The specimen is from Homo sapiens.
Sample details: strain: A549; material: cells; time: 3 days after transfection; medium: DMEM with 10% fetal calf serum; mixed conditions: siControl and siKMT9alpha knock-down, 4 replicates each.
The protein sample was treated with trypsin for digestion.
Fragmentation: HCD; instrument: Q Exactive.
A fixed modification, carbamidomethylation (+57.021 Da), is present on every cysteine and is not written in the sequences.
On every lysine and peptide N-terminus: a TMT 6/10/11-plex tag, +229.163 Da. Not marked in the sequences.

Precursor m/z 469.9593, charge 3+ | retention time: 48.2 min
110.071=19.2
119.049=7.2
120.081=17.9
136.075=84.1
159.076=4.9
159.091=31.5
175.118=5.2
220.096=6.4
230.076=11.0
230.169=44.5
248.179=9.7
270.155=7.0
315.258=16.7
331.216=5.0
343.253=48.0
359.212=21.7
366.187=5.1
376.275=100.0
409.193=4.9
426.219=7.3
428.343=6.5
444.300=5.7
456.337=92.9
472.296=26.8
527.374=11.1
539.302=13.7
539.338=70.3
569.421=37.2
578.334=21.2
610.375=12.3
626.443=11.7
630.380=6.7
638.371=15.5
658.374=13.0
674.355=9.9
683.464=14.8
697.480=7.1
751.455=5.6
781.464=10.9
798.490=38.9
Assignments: {"376.28": "y(1) +K", "539.34": "y(2) +Y", "610.38": "y(3) +A", "343.25": "b(1) +I", "456.34": "b(2) +L", "569.42": "b(3) +I", "683.46": "b(4) +N", "798.49": "b(5) +D", "781.46": "b(5)-NH3", "315.26": "a(1)", "428.34": "a(2)", "230.08": "internal ND", "136.08": "immonium Y", "230.17": "cleaved tag"}
Best match: ILINDAYK (0.99)
Chemical formula: C60[13C]8H112N12[15N]2O17 | Calculated monoisotopic mass: 1406.8539 Da | Explained intensity: 66% | From protein: Mitochondrial inner membrane m-AAA protease component AFG3L2 (AFG3L2, Q9Y4W6) | Organism: Homo sapiens | Observed mass: 1406.856 Da | Residues whose order the peaks leave open: none